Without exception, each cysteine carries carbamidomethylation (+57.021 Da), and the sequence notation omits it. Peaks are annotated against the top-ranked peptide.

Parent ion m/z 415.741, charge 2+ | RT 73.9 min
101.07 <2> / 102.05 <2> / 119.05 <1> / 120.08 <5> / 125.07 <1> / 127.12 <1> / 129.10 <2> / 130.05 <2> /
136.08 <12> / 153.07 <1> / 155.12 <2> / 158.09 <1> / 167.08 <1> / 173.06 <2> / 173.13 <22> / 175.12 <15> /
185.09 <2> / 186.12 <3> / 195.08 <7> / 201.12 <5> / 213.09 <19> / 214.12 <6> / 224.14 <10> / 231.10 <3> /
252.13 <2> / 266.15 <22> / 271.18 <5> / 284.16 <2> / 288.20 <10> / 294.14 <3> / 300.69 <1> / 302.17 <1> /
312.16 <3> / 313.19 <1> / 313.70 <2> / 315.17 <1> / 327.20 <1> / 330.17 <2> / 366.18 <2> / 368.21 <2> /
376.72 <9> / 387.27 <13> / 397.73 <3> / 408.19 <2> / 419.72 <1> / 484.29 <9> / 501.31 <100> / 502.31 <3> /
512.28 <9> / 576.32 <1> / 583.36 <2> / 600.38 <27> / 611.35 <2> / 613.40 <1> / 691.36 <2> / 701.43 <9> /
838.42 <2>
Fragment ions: a1 at 102.05, b1 at 130.05, y1-NH3 at 158.09, internal TV-CO at 173.13, y1 at 175.12, internal VN-CO at 186.12, internal TV at 201.12, b2-H2O at 213.09, internal VN at 214.12, b2 at 231.10, y2-NH3 at 271.18, y2 at 288.20, y5^2+ at 300.69, a3 at 302.17, b3-H2O at 312.16, internal VNV at 313.19, internal TVN at 315.17, internal NVL at 327.20, b3 at 330.17, y3 at 387.27, y4-NH3 at 484.29, y4 at 501.31, y5-NH3 at 583.36, y5 at 600.38, y6 at 701.43
Putative peptide: (+42.01)-STVNVLR 99%
Modifications: acetylation on the N-terminus | Bonds covered: 6 of 6 | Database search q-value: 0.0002 | Precursor neutral mass: 829.467 Da | Order not shown by the fragments: none

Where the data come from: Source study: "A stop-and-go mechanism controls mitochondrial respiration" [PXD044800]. Sample from Saccharomyces cerevisiae. Conditions of this sample: material: mitochondria. Digestion enzyme: trypsin. Tandem mass spectra were obtained on Orbitrap Exploris 480.